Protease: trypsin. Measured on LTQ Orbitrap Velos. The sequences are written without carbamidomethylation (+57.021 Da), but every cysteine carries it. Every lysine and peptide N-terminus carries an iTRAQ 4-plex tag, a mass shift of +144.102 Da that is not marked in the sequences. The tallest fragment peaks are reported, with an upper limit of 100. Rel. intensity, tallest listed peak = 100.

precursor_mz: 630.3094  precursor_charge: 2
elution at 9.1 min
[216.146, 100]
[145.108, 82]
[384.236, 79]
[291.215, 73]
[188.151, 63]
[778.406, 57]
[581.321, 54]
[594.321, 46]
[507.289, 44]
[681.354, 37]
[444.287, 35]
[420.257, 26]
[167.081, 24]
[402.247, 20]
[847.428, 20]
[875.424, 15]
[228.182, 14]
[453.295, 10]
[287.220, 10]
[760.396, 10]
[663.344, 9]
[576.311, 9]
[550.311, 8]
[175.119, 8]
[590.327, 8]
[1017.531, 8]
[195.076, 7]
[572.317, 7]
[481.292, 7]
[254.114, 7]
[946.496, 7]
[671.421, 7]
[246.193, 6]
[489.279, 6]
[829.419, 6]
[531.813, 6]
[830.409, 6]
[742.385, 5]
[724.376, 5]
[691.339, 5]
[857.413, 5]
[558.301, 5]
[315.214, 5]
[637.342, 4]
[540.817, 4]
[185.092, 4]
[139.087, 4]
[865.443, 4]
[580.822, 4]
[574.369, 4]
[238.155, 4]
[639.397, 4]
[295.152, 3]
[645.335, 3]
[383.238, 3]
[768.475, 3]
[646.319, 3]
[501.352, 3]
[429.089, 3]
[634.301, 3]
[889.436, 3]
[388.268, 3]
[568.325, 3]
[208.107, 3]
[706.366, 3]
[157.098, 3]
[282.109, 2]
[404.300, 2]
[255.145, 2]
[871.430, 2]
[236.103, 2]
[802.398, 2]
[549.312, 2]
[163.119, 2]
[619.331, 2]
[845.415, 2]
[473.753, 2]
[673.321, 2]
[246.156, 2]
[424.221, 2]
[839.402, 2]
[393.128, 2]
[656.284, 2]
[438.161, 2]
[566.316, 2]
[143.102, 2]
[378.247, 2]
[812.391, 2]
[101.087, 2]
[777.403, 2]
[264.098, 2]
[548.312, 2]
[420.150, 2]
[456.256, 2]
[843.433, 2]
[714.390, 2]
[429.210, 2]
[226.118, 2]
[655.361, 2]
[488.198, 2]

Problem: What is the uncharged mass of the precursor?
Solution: The neutral mass is 1258.604 Da, from (m/z − 1.00728) × 2.

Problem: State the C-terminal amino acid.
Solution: Lysine (K).

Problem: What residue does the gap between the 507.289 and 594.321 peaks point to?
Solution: Gap 87.032: serine (S), residue mass 87.032.

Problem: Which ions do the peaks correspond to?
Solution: 145.108: whole tag, 157.098: int(PS-CO), 167.081: int(PS-H2O), 185.092: int(PS), 188.151: a1, 216.146: b1, 287.220: a2, 291.215: y1, 315.214: b2, 384.236: b3-H3PO4, 402.247: y2-H2O, 420.257: y2, 424.221: y7-H3PO4²⁺, 473.753: y8-H3PO4²⁺, 481.292: b4-H3PO4, 488.198: int(PSSSE), 489.279: y3-H2O, 507.289: y3, 568.325: b5-H3PO4, 576.311: y4-H2O, 581.321: p-H3PO4²⁺, 594.321: y4, 663.344: y5-H2O, 681.354: y5, 742.385: b7-H3PO4, 760.396: y6-H2O, 778.406: y6, 847.428: y7-H3PO4, 871.430: b8-H3PO4, 946.496: y8-H3PO4

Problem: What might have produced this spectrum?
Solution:
1. AVS[Phospho]PSSSEK: secure, 99%

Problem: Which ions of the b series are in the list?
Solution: b1 and b2.